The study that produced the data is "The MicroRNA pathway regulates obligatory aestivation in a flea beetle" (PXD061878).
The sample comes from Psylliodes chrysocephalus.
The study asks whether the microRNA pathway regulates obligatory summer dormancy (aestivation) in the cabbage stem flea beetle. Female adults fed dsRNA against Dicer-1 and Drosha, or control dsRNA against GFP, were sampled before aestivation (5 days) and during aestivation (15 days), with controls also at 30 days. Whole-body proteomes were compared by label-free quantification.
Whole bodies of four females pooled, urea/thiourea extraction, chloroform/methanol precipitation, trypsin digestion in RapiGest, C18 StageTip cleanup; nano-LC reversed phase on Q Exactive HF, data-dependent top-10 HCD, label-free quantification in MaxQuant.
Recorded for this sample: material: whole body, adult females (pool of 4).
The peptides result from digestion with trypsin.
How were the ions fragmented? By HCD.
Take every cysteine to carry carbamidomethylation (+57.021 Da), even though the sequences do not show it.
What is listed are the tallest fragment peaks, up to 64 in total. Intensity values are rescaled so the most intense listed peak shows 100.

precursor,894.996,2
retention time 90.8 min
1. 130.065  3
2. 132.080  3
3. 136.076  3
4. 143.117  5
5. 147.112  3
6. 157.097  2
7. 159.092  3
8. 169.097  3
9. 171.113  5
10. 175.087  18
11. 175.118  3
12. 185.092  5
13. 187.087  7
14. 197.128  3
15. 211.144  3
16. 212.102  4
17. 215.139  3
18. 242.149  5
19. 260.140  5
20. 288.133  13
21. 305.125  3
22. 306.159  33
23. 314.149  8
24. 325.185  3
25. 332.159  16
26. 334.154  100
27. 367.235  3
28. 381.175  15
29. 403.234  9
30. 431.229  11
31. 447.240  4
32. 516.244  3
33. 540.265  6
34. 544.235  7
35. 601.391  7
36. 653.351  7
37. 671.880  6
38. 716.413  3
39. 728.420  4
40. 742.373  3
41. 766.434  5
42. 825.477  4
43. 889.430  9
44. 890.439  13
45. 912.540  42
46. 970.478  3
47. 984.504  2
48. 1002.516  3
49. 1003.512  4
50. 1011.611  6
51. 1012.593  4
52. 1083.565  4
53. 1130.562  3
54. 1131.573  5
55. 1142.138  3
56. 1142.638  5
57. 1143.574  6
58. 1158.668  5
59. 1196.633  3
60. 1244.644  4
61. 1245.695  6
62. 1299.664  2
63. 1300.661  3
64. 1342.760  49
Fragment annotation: 334.154 -> b2, 1342.760 -> y12, 912.540 -> y8, 306.159 -> a2, 332.159 -> PSF internal, 431.229 -> PSFV internal, 314.149 -> PSF-H2O internal, 653.351 -> PVDLDL internal, 601.391 -> y5, 1011.611 -> y9, 1245.695 -> y11, 540.265 -> PVDLD internal, 671.880 -> y12 2+, 185.092 -> PS internal, 1158.668 -> y10, 447.240 -> b3, 728.420 -> y13 2+, 716.413 -> y6, 197.128 -> VP internal, 159.092 -> W immonium, 211.144 -> IP internal, 147.112 -> y1, 157.097 -> PS-CO internal
Candidate: FWIPSFVPVDLDLIK
How sure: probable
Modifications: none
Chemical formula: C90H133N17O21
Monoisotopic mass: 1787.9862 Da
Matched intensity: 61%
Bonds covered: 9 of 14
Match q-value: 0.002
Organism: Psylliodes chrysocephalus